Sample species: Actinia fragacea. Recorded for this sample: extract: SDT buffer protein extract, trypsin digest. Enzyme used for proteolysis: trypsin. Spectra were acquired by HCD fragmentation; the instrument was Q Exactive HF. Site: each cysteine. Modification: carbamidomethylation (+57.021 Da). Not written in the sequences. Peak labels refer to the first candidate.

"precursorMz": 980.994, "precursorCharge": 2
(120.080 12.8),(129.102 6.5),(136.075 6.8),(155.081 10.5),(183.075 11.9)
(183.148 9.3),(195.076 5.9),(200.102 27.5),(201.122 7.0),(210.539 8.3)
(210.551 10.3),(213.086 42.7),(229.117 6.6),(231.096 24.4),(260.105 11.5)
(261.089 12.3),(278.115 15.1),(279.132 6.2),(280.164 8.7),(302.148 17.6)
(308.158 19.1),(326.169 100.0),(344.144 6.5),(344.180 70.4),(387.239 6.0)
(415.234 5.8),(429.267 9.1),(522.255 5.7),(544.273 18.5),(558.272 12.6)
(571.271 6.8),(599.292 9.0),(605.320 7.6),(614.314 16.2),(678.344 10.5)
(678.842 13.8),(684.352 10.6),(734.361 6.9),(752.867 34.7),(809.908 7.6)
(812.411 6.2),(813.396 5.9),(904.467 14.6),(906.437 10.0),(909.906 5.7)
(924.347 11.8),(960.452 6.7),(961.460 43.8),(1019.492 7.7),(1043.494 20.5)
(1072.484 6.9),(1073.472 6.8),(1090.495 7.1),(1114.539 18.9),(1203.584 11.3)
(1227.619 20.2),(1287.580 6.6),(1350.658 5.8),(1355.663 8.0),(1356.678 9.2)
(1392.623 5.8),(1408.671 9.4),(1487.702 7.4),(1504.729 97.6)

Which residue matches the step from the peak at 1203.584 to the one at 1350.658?
Difference 147.074, in line with phenylalanine (F) (residue mass 147.068).

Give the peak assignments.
{"120.08": "imm F", "155.08": "internal-PG", "213.09": "b2-18", "231.10": "b2", "260.11": "y2-18", "261.09": "y2-17", "278.12": "y2", "302.15": "internal-PGF", "326.17": "b3-18", "344.18": "b3", "415.23": "internal-LPGF", "544.27": "internal-PGFIE", "571.27": "internal-PHQHA", "599.29": "y5", "684.35": "internal-PHQHAI", "752.87": "y13^2+", "961.46": "y8", "1072.48": "y9-18", "1073.47": "y9-17", "1090.50": "y9", "1203.58": "y10", "1350.66": "y11", "1487.70": "y13-17", "1504.73": "y13"}

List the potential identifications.
ETLLPGFIEPHQHAIQM
Probability correct: 99%

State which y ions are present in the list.
y2, y5, y8, y9, y10, y11 and y13.

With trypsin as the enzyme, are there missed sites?
No missed cleavages.

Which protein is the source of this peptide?
Protein LONG AFTER FAR-RED 3-like (LOC116297822, A0A6P8I2F3, Actinia tenebrosa), residues 59 to 75.